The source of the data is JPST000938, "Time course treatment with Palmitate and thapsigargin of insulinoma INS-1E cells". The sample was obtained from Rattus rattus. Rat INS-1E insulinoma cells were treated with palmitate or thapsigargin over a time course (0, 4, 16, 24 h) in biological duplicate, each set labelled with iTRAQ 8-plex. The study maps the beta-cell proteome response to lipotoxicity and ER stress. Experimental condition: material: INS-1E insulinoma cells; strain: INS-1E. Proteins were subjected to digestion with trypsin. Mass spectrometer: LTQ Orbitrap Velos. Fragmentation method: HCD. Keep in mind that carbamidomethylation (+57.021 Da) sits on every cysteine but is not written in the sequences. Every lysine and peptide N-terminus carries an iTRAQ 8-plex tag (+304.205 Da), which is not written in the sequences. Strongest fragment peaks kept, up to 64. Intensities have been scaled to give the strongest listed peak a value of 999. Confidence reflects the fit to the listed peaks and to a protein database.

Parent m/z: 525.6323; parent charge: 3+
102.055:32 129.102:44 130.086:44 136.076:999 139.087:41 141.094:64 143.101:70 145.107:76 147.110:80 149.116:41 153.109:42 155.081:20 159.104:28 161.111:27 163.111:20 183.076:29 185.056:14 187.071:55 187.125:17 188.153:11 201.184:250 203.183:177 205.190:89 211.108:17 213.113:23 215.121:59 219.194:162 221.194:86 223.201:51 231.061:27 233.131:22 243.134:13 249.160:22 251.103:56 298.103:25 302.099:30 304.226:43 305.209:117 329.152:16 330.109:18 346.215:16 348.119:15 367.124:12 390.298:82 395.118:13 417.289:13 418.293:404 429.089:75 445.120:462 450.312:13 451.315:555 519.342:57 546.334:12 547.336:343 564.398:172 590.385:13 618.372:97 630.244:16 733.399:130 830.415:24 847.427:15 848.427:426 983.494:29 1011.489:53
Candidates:
  LEADDYLK 99%
Precursor mass error: -3.9 ppm; Cleavages seen: 7 of 7; Protein: Phosphoinositide 3-kinase regulatory subunit 4 (Pik3r4, P0C0R5); Order taken from the database: none
Matched peaks:
102.055 32 imm(E)
129.102 44 ?
130.086 44 ?
136.076 999 imm(Y)
139.087 41 ?
141.094 64 ?
143.101 70 ?
145.107 76 ?
147.110 80 ?
149.116 41 ?
153.109 42 ?
155.081 20 ?
159.104 28 ?
161.111 27 ?
163.111 20 ?
183.076 29 ?
185.056 14 ?
187.071 55 internal AD
187.125 17 ?
188.153 11 ?
201.184 250 ?
203.183 177 ?
205.190 89 ?
211.108 17 ?
213.113 23 ?
215.121 59 ?
219.194 162 ?
221.194 86 ?
223.201 51 ?
231.061 27 internal DD
233.131 22 ?
243.134 13 ?
249.160 22 ?
251.103 56 ?
298.103 25 ?
302.099 30 internal ADD
304.226 43 ?
305.209 117 whole tag
329.152 16 ?
330.109 18 ?
346.215 16 ?
348.119 15 ?
367.124 12 ?
390.298 82 a1
395.118 13 ?
417.289 13 ?
418.293 404 b1
429.089 75 ?
445.120 462 ?
450.312 13 ?
451.315 555 y1
519.342 57 a2
546.334 12 ?
547.336 343 b2
564.398 172 y2
590.385 13 ?
618.372 97 b3
630.244 16 ?
733.399 130 b4
830.415 24 b5-H2O
847.427 15 ?
848.427 426 b5
983.494 29 a6
1011.489 53 b6